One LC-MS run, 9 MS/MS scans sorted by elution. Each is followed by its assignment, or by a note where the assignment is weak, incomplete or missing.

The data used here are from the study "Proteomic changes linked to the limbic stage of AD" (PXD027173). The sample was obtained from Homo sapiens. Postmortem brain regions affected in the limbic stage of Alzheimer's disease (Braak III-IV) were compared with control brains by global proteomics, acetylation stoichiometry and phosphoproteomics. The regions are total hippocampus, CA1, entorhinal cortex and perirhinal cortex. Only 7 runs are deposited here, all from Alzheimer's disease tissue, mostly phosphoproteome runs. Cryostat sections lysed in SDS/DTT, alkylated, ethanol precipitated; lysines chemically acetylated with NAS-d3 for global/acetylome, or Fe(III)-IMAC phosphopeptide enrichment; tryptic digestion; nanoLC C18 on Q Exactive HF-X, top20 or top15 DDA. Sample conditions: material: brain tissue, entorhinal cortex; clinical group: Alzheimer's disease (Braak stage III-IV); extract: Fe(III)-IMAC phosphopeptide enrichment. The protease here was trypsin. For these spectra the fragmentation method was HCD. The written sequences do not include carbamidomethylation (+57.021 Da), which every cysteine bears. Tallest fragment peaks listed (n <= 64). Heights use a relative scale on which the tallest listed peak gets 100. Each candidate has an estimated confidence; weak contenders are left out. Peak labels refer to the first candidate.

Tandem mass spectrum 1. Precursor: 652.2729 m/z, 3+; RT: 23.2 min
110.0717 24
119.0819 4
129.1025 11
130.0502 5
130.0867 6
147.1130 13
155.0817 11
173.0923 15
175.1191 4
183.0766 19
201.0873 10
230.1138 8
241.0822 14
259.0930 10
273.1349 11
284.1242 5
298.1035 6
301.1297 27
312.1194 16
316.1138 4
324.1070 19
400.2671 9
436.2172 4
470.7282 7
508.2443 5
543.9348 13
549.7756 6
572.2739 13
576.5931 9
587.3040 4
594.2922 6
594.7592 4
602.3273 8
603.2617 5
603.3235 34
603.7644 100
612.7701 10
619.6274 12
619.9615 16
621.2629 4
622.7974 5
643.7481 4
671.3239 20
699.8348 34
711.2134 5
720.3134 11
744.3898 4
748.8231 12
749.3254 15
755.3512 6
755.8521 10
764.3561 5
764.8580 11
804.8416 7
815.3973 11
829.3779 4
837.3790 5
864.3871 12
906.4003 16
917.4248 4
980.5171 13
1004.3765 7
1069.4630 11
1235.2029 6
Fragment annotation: 147.11 = y1 +K; 400.27 = y3 +PR; 602.33 = y5 +DS; 621.26 = y11++; 720.31 = y13++ +PT; 748.82 = y14++ +G; 201.09 = b2 +EA; 129.10 = y1-H2O; 130.09 = y1-NH3; 508.24 = y9-H3PO4++; 572.27 = y11-H3PO4++; 622.80 = y12-H3PO4++; 671.32 = y13-H3PO4++; 699.83 = y14-H3PO4++; 764.36 = y15-H3PO4++; 183.08 = b2-H2O; 312.12 = b3-H2O; 173.09 = a2; 230.11 = int. TGA; 284.12 = int. EGP; 298.10 = int. EEG-H2O; 316.11 = int. EEG; 749.33 = y14++ 13C
Peptide: EAEEGPTGAS(+79.97)ESQDSPRK 0.55; else EAEEGPTGASES(+79.97)QDSPRK 0.40; else EAEEGPTGASESQDS(+79.97)PRK 0.05
Precursor neutral mass: 1953.797 Da

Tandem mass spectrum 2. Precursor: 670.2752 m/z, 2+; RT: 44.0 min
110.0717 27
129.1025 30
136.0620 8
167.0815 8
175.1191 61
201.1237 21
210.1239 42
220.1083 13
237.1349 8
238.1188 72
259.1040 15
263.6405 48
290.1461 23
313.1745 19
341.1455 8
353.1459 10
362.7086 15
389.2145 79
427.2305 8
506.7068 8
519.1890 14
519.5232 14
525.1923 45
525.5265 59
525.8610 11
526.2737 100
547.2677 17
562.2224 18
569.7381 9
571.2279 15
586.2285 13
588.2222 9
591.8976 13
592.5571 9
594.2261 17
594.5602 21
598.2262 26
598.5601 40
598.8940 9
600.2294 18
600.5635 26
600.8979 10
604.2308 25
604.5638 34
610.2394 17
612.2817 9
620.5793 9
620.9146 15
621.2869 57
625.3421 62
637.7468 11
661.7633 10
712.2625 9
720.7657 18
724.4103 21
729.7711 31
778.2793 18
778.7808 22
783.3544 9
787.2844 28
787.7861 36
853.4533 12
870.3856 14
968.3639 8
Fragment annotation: 175.12 = y1 +R; 968.36 = y7; 569.74 = y9++ +GL; 259.10 = b3 +SNG; 783.35 = y6-H2O; 870.39 = y7-H3PO4; 621.29 = prec-H3PO4++; 661.76 = prec-NH3++; 110.07 = immonium H
Peptide: SNGLS(+79.97)HSWSER 0.50; else SNGLSHS(+79.97)WSER 0.35
Precursor neutral mass: 1338.536 Da

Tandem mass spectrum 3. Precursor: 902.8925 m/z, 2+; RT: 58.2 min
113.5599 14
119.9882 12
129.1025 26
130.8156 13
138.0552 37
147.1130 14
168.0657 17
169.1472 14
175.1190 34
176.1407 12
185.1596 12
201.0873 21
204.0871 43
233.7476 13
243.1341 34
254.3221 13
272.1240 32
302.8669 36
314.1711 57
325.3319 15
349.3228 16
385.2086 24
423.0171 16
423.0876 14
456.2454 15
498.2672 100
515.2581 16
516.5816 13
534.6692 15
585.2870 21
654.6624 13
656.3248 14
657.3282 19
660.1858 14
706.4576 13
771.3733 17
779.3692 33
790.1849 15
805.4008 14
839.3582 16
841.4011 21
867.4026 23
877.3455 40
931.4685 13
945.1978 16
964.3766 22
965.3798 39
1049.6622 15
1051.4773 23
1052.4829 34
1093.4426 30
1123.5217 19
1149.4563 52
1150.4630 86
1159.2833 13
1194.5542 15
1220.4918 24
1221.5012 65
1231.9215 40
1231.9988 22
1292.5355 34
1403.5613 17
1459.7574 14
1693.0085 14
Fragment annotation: 175.12 = y1 +R; 498.27 = y4 +PPE; 877.35 = y7 +PDS(+79.97); 964.38 = y8 +S; 1149.46 = y11 +GGA; 1220.49 = y12 +A; 243.13 = b2 +LE; 314.17 = b3 +A; 385.21 = b4 +A; 585.29 = b6 +EA; 656.32 = b7 +A; 841.40 = b10 +GGA; 779.37 = y7-H3PO4; 1051.48 = y11-H3PO4; 272.12 = int. EAA
Peptide: LEAAEAAGGASPDS(+79.97)PPER 0.99
Cleavages seen: 9 of 17; Precursor neutral mass: 1803.770 Da; Residues the ladder does not order: L1-E2, E5-A6, G8-A10, P12-S14, P15-E17

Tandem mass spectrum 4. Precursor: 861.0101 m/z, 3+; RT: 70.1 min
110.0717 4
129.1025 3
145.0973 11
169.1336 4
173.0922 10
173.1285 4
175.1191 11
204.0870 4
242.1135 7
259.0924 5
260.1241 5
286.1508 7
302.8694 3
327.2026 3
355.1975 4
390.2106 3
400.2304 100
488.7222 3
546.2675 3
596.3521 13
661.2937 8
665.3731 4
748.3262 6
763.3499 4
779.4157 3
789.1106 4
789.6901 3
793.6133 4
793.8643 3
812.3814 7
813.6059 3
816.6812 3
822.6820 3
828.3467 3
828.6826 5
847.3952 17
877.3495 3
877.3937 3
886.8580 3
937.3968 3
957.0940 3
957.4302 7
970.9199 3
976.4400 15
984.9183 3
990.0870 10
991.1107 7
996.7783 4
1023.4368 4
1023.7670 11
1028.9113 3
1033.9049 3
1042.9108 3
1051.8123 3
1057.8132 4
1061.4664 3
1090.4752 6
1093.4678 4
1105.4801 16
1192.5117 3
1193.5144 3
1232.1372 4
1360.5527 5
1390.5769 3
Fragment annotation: 175.12 = y1 +R; 400.23 = y3 +PQ; 596.35 = y5 +PV; 763.35 = y6 +S(+79.97); 877.39 = y7 +N; 1093.47 = y9 +SE; 286.15 = b2 +RE; 546.27 = b4 +PY; 661.29 = b5 +D; 748.33 = b6 +S; 847.40 = b7 +V; 976.44 = b8 +E; 488.72 = b8++; 1105.48 = b9 +E; 1192.51 = b10 +S; 665.37 = y6-H3PO4; 779.42 = y7-H3PO4; 390.21 = y7-H3PO4++; 1390.58 = b12-H3PO4; 828.35 = prec-H3PO4+++; 259.09 = int. EE; 828.68 = prec-H3PO4+++ 13C; 1193.51 = b10 13C
Peptide: REPYDSVEESS(+79.97)ESENS(+79.97)PVPQR 0.90
Cleavages seen: 14 of 20; Precursor neutral mass: 2580.008 Da; Residues the ladder does not order: R1-E2, P3-Y4, S11-E12, S13-E14, P17-V18, P19-Q20

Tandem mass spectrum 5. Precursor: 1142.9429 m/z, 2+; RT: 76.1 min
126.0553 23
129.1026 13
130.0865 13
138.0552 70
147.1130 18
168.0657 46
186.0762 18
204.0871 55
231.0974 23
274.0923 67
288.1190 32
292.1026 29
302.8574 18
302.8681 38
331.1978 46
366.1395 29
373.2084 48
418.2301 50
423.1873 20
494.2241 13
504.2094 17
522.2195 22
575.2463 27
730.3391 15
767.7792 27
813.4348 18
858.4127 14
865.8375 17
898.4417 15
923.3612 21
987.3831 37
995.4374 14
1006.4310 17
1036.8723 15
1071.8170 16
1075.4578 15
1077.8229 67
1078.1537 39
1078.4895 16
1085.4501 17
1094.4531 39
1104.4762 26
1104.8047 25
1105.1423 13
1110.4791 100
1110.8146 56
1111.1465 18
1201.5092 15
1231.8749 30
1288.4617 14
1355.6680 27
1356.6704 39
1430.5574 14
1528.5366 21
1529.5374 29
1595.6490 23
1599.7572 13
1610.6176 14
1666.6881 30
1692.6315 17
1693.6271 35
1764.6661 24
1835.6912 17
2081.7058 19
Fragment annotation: 147.11 = y1 +K; 331.20 = y3 +PS; 418.23 = y4 +S; 1006.43 = y10; 1288.46 = y12 +DS(+79.97); 1692.63 = y15 +FQE; 231.10 = b2 +TE; 288.12 = b3 +G; 522.22 = b5 +YA; 129.10 = y1-H2O; 130.09 = y1-NH3; 1075.46 = y11-H3PO4; 1528.54 = y14-NH3; 504.21 = b5-H2O; 575.25 = b6-H2O; 1094.45 = b10-H2O; 494.22 = a5; 1529.54 = y14-NH3 13C
Peptide: TEGYAAFQEDS(+79.97)SGDEAESPSK 0.90; else TEGYAAFQEDSS(+79.97)GDEAESPSK 0.10
Cleavages seen: 9 of 20; Precursor neutral mass: 2283.871 Da; Residues the ladder does not order: T1-E2, Y4-A5, F7-E9, D10-S11, S12-E17, P19-S20

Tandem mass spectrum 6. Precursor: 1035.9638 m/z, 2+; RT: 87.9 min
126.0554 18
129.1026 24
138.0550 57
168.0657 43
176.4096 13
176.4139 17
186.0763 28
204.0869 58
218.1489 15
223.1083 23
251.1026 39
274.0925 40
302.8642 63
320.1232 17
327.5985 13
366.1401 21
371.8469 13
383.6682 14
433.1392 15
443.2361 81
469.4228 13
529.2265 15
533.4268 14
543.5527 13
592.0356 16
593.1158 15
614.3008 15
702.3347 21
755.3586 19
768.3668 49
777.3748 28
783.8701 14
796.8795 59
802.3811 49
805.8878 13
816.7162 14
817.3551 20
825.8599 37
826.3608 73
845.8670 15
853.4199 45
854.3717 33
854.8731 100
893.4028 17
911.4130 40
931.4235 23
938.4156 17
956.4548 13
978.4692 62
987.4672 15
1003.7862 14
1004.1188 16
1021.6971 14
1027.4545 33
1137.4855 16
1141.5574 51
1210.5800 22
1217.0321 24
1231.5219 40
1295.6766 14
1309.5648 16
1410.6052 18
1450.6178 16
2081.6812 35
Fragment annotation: 443.24 = y4; 614.30 = y6 +GN; 802.38 = y8 +TS; 931.42 = y9 +E; 1141.56 = y11 +PL; 825.86 = y16++; 854.37 = y17++ +G; 251.10 = b2 +SY; 1210.58 = y12-H3PO4; 223.11 = a2; 1027.45 = prec-NH3++; 826.36 = y16++ 13C
Peptide: SYLGPGSTS(+79.97)PLETSGNPNGR 0.85
Cleavages seen: 8 of 19; Precursor neutral mass: 2069.913 Da; Residues the ladder does not order: S1-Y2, P5-S9, P10-L11, T13-S14, G15-N16, P17-R20

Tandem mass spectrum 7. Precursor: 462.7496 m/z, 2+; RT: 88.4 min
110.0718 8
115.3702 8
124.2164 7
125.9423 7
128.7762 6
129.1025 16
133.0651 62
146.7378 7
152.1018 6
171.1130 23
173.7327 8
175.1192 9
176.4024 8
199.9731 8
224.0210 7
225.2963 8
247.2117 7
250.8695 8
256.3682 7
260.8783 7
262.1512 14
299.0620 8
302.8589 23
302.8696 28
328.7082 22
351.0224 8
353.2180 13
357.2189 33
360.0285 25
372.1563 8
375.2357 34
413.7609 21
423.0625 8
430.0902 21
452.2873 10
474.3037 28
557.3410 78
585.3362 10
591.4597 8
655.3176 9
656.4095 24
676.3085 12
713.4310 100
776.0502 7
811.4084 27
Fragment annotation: 175.12 = y1 +R; 262.15 = y2 +S; 375.24 = y3 +L; 474.30 = y4 +V; 655.32 = y5 +T(+79.97); 811.41 = y7 +GV; 171.11 = b2 +IG; 557.34 = y5-H3PO4; 656.41 = y6-H3PO4; 328.71 = y6-H3PO4++; 713.43 = y7-H3PO4; 353.22 = b4-H3PO4; 452.29 = b5-H3PO4; 413.76 = prec-H3PO4++
Peptide: IGVT(+79.97)VLSR 0.65; else LGVT(+79.97)VLSR 0.35
Precursor neutral mass: 923.485 Da

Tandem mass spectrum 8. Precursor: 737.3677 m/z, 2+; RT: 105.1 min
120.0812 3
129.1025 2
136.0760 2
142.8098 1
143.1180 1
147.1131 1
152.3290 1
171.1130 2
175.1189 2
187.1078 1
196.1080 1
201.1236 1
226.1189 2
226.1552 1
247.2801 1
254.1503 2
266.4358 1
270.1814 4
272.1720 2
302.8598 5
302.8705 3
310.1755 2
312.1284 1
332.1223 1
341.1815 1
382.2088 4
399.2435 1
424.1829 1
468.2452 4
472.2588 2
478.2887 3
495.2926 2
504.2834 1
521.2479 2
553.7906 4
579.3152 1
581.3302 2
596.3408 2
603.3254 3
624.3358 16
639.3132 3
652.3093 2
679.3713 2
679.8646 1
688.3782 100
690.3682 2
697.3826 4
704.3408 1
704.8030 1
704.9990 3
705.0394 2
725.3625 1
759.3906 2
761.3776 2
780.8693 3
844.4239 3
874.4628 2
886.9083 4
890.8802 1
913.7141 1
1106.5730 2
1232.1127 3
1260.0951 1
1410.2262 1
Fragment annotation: 175.12 = y1 +R; 478.29 = y3 +RF; 690.37 = y5 +PD; 521.25 = y8++ +AIS(+79.97); 652.31 = y10++ +VY; 171.11 = b2 +GI; 270.18 = b3 +V; 504.28 = b5 +YA; 759.39 = y6-H3PO4; 472.26 = y8-H3PO4++; 1106.57 = y9-H3PO4; 553.79 = y9-H3PO4++; 603.33 = y10-H3PO4++; 143.12 = a2; 688.38 = prec-H3PO4++; 120.08 = immonium F; 136.08 = immonium Y
Peptide: GIVYAIS(+79.97)PDRFR 0.99
Cleavages seen: 7 of 11; Precursor neutral mass: 1472.721 Da; Residues the ladder does not order: G1-I2, I6-S7, P8-D9, R10-F11

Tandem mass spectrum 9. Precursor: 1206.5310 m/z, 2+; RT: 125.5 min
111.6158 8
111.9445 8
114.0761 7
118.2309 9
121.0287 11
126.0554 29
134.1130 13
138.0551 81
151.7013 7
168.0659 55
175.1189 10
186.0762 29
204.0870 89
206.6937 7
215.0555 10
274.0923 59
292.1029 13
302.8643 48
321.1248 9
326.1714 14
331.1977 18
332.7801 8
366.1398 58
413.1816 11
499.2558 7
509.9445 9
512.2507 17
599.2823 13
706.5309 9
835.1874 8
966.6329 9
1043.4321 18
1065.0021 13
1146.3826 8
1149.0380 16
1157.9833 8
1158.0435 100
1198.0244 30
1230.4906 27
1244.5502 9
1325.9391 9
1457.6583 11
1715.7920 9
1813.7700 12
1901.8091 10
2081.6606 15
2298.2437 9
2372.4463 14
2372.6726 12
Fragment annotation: 331.20 = y3 +PSK; 1043.43 = y9; 1813.77 = y16; 413.18 = b3 +WPE; 512.25 = b4 +V; 599.28 = b5 +S; 1715.79 = y16-H3PO4; 1198.02 = prec-NH3++
Peptide: WPEVSPEDTQSLSLSEES(+79.97)PSK 0.80; else WPEVSPEDTQSLSLS(+79.97)EESPSK 0.05
Precursor neutral mass: 2411.047 Da